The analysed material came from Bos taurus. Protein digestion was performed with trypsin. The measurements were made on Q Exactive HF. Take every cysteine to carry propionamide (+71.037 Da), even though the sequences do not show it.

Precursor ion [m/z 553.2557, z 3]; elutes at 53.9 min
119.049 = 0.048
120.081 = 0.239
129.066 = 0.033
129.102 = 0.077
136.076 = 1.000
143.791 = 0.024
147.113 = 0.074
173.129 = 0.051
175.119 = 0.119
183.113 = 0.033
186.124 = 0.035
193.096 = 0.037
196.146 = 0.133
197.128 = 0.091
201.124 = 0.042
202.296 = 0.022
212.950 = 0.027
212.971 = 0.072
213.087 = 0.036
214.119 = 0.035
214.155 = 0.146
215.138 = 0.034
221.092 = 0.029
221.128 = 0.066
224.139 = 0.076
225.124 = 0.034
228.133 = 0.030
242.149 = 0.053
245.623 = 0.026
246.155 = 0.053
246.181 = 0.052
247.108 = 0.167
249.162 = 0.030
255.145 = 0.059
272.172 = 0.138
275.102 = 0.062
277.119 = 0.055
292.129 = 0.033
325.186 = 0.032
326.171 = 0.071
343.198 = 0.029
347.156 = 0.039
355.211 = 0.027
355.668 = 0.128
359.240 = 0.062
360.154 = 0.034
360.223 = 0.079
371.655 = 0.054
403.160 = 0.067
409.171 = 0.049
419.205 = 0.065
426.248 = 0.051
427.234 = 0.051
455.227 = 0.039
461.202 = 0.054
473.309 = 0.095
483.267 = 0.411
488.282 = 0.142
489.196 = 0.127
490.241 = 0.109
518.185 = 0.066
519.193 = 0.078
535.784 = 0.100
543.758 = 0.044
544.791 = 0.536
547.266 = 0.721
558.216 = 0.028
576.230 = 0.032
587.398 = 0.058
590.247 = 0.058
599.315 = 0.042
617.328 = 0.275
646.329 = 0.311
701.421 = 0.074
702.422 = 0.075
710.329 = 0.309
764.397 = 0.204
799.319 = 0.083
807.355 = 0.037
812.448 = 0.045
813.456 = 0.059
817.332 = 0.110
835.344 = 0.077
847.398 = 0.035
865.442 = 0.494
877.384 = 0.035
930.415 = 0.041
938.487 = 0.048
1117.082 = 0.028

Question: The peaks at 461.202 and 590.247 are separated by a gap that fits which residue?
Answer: Observed difference: 129.045. Matching residue: glutamate (E). Residue mass: 129.043.

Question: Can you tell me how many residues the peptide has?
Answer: 15 residues.

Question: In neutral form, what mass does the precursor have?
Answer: 1656.745 Da [(m/z − 1.00728) × 3].

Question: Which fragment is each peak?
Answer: 175.119 [y1 +R] | 272.172 [y2 +P] | 419.205 [y3 +M(ox)] | 490.241 [y4 +A] | 245.623 [y4++] | 547.266 [y5 +G] | 710.329 [y6 +Y] | 355.668 [y6++] | 461.202 [b4] | 590.247 [b5 +E] | 835.344 [b8 +STG] | 255.145 [y2-NH3] | 355.211 [y3-CH4SO] | 426.248 [y4-CH4SO] | 483.267 [y5-CH4SO] | 646.329 [y6-CH4SO] | 347.156 [y6-NH3++] | 817.332 [b8-H2O] | 930.415 [b9-H2O] | 807.355 [a8] | 292.129 [internal YGA] | 360.154 [internal PDF] | 489.196 [internal PDFE] | 576.230 [internal PDFES] | 120.081 [F immonium] | 136.076 [Y immonium]

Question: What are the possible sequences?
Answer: TPDFESTGLYGAM(ox)PR
ID confidence: 99%
Other possibilities: none in contention
Likely also present: QLTFEEIAR, charge 2, m/z 553.80; its peaks: 242.149 [b2] | 246.155 [y2] | 343.198 [b3] | 359.240 [y3] | 488.282 [y4] | 617.328 [y5] | 764.397 [y6] | 865.442 [y7]